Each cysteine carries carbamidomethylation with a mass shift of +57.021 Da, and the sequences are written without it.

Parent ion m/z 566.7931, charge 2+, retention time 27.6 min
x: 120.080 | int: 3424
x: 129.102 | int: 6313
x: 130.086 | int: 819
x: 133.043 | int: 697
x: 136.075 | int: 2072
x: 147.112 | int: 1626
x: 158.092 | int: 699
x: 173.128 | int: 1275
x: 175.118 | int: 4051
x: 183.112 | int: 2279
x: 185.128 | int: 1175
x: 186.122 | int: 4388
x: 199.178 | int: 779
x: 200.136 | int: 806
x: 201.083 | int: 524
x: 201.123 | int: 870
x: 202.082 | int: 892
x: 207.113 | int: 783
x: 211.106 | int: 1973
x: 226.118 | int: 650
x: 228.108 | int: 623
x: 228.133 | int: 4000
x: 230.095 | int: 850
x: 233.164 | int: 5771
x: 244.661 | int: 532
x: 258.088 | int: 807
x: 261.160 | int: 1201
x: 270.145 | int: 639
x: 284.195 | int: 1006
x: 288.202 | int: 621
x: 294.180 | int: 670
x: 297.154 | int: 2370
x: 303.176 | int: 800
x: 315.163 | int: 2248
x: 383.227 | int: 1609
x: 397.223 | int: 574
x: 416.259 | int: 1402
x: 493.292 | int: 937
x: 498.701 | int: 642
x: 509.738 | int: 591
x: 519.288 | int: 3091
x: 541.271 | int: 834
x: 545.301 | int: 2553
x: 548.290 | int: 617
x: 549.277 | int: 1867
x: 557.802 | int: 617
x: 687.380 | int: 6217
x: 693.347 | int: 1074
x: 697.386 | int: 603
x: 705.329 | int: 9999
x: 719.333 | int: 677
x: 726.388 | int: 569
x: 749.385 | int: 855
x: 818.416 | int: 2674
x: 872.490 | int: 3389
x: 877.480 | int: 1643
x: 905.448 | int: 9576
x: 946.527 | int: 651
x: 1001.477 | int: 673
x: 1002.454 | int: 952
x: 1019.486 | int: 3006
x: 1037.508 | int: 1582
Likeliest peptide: LNSLCELQR, near certain, 99%
Calculated monoisotopic mass: 1131.5706 Da
Precursor error: +0.9 ppm
Cleavages seen: 8 of 8
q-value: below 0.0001
From protein: TPR_MLP1_2 domain-containing protein (CELE_Y39G10AR.11, Q95XR6)
Species: Caenorhabditis elegans
Precursor neutral mass: 1131.572 Da
Order taken from the database: none
Marked peaks: 175.118 y1 +R, 303.176 y2 +Q, 416.259 y3 +L, 545.301 y4 +E, 705.329 y5 +C, 818.416 y6 +L, 905.448 y7 +S, 1019.486 y8 +N, 228.133 b2 +LN, 315.163 b3 +S, 158.092 y1-NH3, 1001.477 y8-H2O, 1002.454 y8-NH3, 211.106 b2-NH3, 297.154 b3-H2O, 200.136 a2, 173.128 int. SL-CO, 183.112 int. SL-H2O, 201.123 int. SL, 202.082 int. NS, 133.043 imm. C(cam)

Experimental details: Organism(s): Caenorhabditis elegans. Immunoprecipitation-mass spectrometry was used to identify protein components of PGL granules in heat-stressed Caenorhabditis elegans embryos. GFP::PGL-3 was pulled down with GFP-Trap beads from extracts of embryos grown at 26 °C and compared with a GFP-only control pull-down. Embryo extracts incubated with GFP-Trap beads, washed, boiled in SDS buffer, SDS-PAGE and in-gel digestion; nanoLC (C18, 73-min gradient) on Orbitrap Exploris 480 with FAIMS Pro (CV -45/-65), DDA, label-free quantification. Sample conditions: material: embryos; treatment: heat stress (26 °C); extract: GFP-Trap immunoprecipitation. Peptides were generated by digestion with trypsin. Instrument: Orbitrap Exploris 480; fragmentation: HCD.